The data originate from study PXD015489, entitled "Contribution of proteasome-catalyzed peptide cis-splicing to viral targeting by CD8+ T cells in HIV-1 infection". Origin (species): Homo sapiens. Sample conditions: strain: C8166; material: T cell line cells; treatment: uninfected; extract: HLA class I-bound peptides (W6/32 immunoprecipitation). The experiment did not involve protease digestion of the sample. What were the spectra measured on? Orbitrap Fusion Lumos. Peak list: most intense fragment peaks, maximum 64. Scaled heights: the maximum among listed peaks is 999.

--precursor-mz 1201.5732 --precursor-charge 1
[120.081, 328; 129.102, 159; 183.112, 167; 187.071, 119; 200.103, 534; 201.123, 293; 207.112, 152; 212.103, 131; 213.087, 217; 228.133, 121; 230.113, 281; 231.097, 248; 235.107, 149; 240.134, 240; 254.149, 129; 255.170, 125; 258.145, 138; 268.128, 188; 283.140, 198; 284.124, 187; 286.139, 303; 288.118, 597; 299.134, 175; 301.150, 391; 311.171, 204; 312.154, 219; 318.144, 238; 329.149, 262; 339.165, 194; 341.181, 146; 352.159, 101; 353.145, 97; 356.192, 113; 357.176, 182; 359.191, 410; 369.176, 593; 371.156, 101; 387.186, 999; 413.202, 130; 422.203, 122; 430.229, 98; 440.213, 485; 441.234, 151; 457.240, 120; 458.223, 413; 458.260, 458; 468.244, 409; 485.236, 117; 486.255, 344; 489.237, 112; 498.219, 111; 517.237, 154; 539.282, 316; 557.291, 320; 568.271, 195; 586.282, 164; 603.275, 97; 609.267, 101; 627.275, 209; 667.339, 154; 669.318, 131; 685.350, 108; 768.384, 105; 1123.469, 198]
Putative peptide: VTEGVAQTSFY
Assignment confidence: 0.99
Not ruled out: none
Mods: none | Chemical formula: C54H80N12O19 | Calculated mass: 1200.5663 Da | Backbone bonds with an ion: 6 of 10 | Source protein: HLA class II histocompatibility antigen, DO alpha chain (HLA-DOA, P06340) | Location: 154-164 | Observed mass: 1200.566 Da | Residues whose order the peaks leave open: V1-T2, E3-G4, T8-S9, F10-Y11
Peak annotations: 387.186 [b4], 288.118 [int(TEG)], 458.260 [a5], 359.191 [a4], 468.244 [b5-H2O], 301.150 [int(AQT)], 486.255 [b5], 120.081 [imm F], 557.291 [b6], 539.282 [b6-H2O], 286.139 [int(EGV)], 201.123 [b2], 329.149 [y2], 627.275 [y5-H2O], 283.140 [int(AQT-H2O)], 268.128 [int(EGV-H2O)], 357.176 [int(EGVA)], 667.339 [b7-H2O], 228.133 [int(GVA)], 356.192 [int(GVAQ)], 685.350 [b7], 768.384 [b8-H2O]